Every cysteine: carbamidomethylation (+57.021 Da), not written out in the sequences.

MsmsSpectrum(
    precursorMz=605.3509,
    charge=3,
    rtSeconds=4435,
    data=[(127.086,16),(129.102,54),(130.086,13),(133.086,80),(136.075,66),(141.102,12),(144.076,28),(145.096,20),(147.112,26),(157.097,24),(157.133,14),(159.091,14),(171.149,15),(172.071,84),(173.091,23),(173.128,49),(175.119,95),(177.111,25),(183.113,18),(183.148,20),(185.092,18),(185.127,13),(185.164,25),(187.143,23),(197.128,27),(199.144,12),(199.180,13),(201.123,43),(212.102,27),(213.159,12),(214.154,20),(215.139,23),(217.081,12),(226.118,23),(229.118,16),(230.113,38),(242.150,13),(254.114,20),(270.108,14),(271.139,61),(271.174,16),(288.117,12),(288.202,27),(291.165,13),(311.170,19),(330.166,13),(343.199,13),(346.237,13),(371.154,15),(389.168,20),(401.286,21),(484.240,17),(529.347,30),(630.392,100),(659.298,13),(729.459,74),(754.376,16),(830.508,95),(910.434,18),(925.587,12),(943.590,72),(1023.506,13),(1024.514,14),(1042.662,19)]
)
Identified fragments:
- y5, 630.392
- y1, 175.119
- y7, 830.508
- b2, 172.071
- y6, 729.459
- y8, 943.590
- b3, 271.139
- internal GV-CO, 129.102
- internal VT-CO, 173.128
- internal VT, 201.123
- internal TQ, 230.113
- y4, 529.347
- a2, 144.076
- internal TQ-H2O, 212.102
- y2, 288.202
- internal LT-H2O, 197.128
- internal LV-CO, 185.164
- internal GV, 157.097
- internal TA, 173.091
- internal LT, 215.139
- internal LT-CO, 187.143
- y3, 401.286
- b3-NH3, 254.114
- internal TATD, 389.168
- internal TA-CO, 145.096
- internal QI-CO, 214.154
- y9, 1042.662
- internal VT-H2O, 183.113
- b8-H2O, 754.376
- y2-NH3, 271.174
- internal DL, 229.118
- internal ATD-H2O, 270.108
- internal QI, 242.150
- internal TQI, 343.199
- internal TDL, 330.166
- b7, 659.298
- internal ATD, 288.117
- y8-H2O, 925.587
- internal TD, 217.081
- internal LV, 213.159
Assignment: NGVTATDLVLTVTQILR 99%
Modifications: none; Calculated mass: 1813.0309 Da; Precursor mass error: -0.0 ppm; Bonds covered: 12 of 16; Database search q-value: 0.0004; Precursor neutral mass: 1813.031 Da; Stretches of unproven order: N1-G2, T4-D7

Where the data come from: The digesting enzyme was trypsin. MS/MS fragmentation: HCD.